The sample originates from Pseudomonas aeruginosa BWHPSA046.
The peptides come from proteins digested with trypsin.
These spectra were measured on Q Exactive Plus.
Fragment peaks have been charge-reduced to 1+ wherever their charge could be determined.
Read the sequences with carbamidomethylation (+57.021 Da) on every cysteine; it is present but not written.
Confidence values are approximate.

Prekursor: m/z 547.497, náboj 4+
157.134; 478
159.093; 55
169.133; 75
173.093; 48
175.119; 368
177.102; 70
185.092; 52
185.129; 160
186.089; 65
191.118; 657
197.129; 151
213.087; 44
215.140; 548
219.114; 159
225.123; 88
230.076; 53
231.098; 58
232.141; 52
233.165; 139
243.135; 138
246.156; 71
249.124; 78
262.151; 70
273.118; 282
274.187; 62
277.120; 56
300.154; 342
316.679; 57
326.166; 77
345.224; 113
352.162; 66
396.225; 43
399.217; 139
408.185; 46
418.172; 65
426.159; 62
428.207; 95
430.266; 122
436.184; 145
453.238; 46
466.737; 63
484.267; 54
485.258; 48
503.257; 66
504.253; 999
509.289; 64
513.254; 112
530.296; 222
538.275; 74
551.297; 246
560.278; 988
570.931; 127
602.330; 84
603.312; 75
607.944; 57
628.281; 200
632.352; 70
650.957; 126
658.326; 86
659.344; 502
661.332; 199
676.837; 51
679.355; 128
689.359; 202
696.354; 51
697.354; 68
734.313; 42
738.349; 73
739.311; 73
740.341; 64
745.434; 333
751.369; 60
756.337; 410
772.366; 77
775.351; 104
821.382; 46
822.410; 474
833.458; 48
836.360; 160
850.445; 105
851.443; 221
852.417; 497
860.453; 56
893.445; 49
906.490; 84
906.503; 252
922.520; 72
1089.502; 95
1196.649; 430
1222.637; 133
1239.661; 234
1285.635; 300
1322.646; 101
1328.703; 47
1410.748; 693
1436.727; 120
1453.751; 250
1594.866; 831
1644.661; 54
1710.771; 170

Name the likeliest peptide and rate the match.
AFEEACGHPVSFVQDNHSR 0.99

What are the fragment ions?
y1 175.119; a2 191.118; b2 219.114; y2 262.151; y7^2+ 428.207; y4 513.254; y15^3+ 570.931; y5 628.281; y6-17 739.311; y6 756.337; y9 1089.502; y11 1285.635; y15 1710.771

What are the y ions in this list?
y1, y2, y4, y5, y6, y7, y9, y11 and y15.

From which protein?
dTDP-4-dehydrorhamnose 3,5-epimerase (rmlC, Q9HU21), residues 34 to 52.

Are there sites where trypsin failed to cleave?
Missed cleavages: none.